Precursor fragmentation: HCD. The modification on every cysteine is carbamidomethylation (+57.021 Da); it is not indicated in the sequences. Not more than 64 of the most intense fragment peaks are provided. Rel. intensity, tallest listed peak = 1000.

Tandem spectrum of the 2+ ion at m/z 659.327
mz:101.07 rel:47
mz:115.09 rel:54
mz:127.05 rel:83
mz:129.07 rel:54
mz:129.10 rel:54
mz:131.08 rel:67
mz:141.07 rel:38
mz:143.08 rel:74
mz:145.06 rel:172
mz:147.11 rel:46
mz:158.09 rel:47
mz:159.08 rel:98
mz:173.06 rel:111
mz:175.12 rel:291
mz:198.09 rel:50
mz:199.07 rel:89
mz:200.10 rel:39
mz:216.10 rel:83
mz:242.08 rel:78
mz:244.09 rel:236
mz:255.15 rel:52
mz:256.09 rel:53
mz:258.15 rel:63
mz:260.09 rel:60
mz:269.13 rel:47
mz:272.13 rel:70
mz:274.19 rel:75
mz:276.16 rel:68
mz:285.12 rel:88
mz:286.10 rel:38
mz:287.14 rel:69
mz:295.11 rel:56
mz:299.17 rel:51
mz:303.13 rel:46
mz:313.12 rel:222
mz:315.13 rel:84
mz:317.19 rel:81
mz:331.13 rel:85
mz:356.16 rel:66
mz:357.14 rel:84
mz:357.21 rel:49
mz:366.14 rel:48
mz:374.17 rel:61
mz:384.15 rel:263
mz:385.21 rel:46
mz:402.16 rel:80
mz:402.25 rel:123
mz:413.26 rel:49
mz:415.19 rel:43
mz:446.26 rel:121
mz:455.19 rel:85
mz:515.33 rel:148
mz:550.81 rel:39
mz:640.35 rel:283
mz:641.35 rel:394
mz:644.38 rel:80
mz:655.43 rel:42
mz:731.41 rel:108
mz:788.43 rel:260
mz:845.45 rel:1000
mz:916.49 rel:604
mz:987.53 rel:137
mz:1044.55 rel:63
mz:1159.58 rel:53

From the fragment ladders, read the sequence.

Precursor neutral mass is 1316.639 Da (m/z 659.327, charge state 2+).

From the C-terminus, the y series, with water plus one proton (19.018) as its origin:
y1 175.12: +156.10 = R
y2 274.19: +99.07 = V
y3 402.25: +128.06 = Q
y4 515.33: +113.08 = L/I
y5 644.38: +129.05 = E
y6 731.41: +87.03 = S
y7 788.43: +57.02 = G
y8 845.45: +57.02 = G
y9 916.49: +71.04 = A
y10 987.53: +71.04 = A
y11 1044.55: +57.02 = G
y12 1159.58: +115.03 = D
Final y -> MH+: 158.07 = maybe A + S, or G + T; order not shown

The b ladder begins at 1.007 (a proton) and is read from the N-terminus:
b2 159.08: +158.07 = maybe A + S, or G + T; order not shown
b4 331.13: +172.05 = maybe D + G; order not shown
b5 402.16: +71.03 = A

So far the sequence reads [158.07]DGAAGGSELQVR, with masses in place of the unread parts. Leu and Ile weigh the same, so both are written L.

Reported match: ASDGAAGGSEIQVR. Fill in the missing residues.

158.07 Da is AS, whose residues add up to 158.069.
Whole peptide: calculated 1316.632 Da, measured 1316.639.

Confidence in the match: 0.99
Assigned peaks:
Imm-Q: 101.07
int. AA-CO: 115.09
int. GS-H2O: 127.05
int. GA: 129.07
a2: 131.08
b2-H2O: 141.07
int. AA: 143.08
int. GS: 145.06
y1-NH3: 158.09
b2: 159.08
int. DG: 173.06
y1: 175.12
int. GAA: 200.10
int. SDG-H2O: 242.08
int. DGA: 244.09
b3-H2O: 256.09
int. SDG: 260.09
y2: 274.19
a4: 303.13
b4-H2O: 313.12
int. DGAA: 315.13
b4: 331.13
a5: 374.17
b5-H2O: 384.15
b5: 402.16
y3: 402.25
b6-H2O: 455.19
y4: 515.33
y5: 644.38
y6: 731.41
y7: 788.43
y8: 845.45
y9: 916.49
y10: 987.53
y11: 1044.55
y12: 1159.58